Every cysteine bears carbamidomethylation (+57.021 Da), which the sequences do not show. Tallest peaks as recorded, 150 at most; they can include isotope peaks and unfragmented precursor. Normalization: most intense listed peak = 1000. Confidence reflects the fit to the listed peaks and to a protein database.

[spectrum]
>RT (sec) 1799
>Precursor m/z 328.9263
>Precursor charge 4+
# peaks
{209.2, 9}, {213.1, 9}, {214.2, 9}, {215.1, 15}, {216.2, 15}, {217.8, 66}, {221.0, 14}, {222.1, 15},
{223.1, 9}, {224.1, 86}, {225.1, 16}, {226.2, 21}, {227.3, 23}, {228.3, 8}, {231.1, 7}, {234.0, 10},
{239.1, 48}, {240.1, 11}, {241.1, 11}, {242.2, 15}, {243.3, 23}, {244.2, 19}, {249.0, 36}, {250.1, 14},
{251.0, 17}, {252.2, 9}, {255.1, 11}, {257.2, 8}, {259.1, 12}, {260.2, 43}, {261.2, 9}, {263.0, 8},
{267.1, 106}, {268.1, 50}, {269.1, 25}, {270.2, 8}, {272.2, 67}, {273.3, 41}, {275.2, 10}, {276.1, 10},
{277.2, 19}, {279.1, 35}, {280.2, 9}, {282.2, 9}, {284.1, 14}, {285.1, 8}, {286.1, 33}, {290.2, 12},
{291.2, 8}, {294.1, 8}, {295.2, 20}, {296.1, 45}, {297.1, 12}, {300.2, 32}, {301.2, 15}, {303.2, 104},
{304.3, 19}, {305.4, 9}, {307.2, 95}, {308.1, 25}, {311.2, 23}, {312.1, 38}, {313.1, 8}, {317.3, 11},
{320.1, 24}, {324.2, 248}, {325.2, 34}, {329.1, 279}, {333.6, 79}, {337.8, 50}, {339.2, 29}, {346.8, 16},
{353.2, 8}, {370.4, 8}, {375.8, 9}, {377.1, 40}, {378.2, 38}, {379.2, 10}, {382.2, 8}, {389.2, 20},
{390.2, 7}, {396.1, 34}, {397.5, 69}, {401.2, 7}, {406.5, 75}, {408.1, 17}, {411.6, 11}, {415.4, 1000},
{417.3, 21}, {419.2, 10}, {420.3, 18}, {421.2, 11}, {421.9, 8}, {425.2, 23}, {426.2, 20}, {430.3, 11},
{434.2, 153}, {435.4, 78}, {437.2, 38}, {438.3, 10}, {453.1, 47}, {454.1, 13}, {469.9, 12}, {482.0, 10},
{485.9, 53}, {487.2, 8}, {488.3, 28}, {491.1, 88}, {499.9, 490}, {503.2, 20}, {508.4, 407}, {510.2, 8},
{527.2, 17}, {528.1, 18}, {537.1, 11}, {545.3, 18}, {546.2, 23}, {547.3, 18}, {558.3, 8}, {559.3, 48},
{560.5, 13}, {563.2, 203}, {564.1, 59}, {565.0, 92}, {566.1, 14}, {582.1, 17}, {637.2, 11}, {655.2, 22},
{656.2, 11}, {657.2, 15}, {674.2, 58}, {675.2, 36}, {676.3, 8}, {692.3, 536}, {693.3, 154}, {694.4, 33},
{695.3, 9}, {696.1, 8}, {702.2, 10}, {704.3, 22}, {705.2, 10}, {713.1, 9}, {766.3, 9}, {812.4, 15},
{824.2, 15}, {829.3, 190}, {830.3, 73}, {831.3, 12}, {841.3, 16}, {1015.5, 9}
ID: LALWHEEMKR
Probability: 99%
PTMs: none
Chemical formula: C59H93N17O15S
Monoisotopic mass: 1311.6758 Da
Error: +0.2 ppm
Intensity explained: 43%
Cleavages seen: 7 of 9
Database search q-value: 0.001
From protein: Adenylosuccinate lyase (purB, P12047)
Species: Bacillus subtilis
Residues the ladder does not order: L1-A2, K9-R10
Labelled peaks: 303.2 is y2 | 434.2 is y3 | 563.2 is y4 | 692.3 is y5 | 829.3 is y6 | 415.4 is y6^2 | 508.4 is y7^2 | 565.0 is y8^2 | 311.2 is b5^2 | 286.1 is y2-17 | 546.2 is y4-17 | 564.1 is y4+i | 693.3 is y5+i | 830.3 is y6+i

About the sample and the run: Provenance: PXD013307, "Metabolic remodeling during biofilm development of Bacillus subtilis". Organism(s): Bacillus subtilis subsp. subtilis NCIB 3610 = ATCC 6051 = DSM 10. The sample: strain: NCIB 3610; material: pellicle biofilm cells; time: 32 h. The enzyme used for digestion was trypsin. Note that fragmentation was by HCD. The fragment scans are low resolution (about ±0.5 m/z).